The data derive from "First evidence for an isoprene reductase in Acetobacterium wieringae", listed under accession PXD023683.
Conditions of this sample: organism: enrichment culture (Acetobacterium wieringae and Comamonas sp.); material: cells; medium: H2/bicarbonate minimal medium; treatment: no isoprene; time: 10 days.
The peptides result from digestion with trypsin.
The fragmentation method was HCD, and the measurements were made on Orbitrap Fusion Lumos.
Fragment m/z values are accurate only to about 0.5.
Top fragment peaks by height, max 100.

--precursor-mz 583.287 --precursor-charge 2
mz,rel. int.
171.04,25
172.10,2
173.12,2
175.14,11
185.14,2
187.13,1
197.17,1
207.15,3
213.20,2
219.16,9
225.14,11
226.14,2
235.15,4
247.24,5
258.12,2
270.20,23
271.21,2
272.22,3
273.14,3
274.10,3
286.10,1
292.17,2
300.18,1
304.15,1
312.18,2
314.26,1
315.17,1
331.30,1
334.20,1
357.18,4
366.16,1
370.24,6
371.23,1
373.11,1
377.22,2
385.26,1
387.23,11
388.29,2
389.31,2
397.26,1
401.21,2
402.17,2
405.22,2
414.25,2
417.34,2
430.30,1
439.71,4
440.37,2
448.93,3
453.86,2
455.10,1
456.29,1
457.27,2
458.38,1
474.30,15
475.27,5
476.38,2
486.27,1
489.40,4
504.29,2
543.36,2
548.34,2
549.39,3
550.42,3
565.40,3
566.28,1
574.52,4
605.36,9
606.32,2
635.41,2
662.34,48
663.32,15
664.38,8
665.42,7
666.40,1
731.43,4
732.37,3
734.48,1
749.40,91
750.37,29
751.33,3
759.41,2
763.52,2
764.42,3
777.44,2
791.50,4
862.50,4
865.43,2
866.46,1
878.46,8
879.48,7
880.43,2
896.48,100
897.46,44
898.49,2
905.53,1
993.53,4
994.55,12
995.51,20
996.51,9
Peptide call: GLVFSGMSPDR
Conf.: 0.99
Also possible: n/a
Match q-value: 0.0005
Labelled peaks:
* 171.04 = b2
* 175.14 = y1
* 270.20 = b3
* 272.22 = y2-H2O
* 370.24 = y3-NH3
* 371.23 = y3-NH3 isotope
* 387.23 = y3
* 388.29 = y3 isotope
* 389.31 = a4
* 457.27 = y4-NH3
* 474.30 = y4
* 475.27 = y4 isotope
* 504.29 = b5
* 605.36 = y5
* 606.32 = y5 isotope
* 662.34 = y6
* 663.32 = y6 isotope
* 731.43 = y7-H2O
* 749.40 = y7
* 750.37 = y7 isotope
* 878.46 = y8-H2O
* 896.48 = y8
* 897.46 = y8 isotope
* 995.51 = y9
* 996.51 = y9 isotope